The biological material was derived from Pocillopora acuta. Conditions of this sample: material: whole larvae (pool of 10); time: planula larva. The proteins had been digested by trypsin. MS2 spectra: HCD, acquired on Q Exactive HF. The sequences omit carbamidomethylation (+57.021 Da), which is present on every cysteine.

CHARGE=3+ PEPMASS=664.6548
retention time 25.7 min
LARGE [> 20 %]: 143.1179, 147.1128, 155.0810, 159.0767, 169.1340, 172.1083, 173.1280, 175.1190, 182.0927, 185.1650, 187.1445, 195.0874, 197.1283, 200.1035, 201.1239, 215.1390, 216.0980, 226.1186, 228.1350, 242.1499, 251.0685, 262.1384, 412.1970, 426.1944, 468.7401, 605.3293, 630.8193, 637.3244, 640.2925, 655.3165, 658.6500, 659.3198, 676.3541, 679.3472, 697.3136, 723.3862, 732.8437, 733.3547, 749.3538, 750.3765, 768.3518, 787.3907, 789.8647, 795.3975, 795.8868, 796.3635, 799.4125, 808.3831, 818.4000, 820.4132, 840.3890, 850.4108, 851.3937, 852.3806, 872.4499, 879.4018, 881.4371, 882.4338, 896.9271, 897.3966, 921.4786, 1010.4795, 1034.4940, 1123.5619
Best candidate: QALTNM[Oxidation]GHILEAGGSSFDK
Match probability: 99%
Mods: oxidation on M6 | Elemental formula: C84H134N24O30S | Calculated mass: 1990.9418 Da | Precursor error: +0.4 ppm | Share of listed intensity explained: 47% | Cleavages seen: 14 of 18 | Observed mass: 1990.943 Da
Annotation: 147.1128 -> y1 | 172.1083 -> a2 | 182.0927 -> b2-H2O | 187.1445 -> int LT-CO | 195.0874 -> int GH | 197.1283 -> int LT-H2O | 200.1035 -> b2 | 215.1390 -> int LT | 216.0980 -> int TN | 262.1384 -> y2 | 426.1944 -> b8-H2O^2+ | 630.8193 -> y12^2+ | 640.2925 -> y6 | 658.6500 -> p-H2O^3+ | 659.3198 -> y13^2+ | 697.3136 -> y7 | 732.8437 -> y14^2+ | 768.3518 -> y8 | 789.8647 -> y15^2+ | 840.3890 -> y16^2+ | 851.3937 -> b8-H2O | 896.9271 -> y17^2+ | 897.3966 -> y9 | 1010.4795 -> y10 | 1123.5619 -> y11